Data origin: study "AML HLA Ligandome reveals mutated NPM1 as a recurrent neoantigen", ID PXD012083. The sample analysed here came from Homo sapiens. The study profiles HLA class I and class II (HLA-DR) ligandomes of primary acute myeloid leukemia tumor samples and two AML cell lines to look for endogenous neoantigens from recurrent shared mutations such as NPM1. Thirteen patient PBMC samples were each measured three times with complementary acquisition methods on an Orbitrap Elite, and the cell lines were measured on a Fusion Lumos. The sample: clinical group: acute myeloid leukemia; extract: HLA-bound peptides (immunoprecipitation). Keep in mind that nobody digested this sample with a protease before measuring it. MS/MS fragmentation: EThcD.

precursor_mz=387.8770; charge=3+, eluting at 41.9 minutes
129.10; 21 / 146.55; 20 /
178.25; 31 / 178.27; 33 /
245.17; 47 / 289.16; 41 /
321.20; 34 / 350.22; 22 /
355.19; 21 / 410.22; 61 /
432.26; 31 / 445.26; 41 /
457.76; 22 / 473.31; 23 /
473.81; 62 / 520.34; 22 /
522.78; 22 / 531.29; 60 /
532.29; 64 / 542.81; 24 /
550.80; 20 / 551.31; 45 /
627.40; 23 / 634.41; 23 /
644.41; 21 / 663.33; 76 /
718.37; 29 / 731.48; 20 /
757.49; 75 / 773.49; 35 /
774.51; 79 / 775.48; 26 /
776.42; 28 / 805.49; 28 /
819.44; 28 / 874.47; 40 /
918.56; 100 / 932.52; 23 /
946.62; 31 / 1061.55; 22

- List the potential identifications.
  DRRSMRIEV
Est. probability: 0.99
Other possibilities: n/a

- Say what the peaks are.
  c5 = 663.33 | c4 = 532.29 | c6 2+ = 410.22 | c8 2+ = 531.29 | c2 = 289.16 | c3 = 445.26 | z7 = 874.47 | z6 = 718.37 | c6 = 819.44 | c7 = 932.52 | b8 2+ = 522.78 | c8 = 1061.55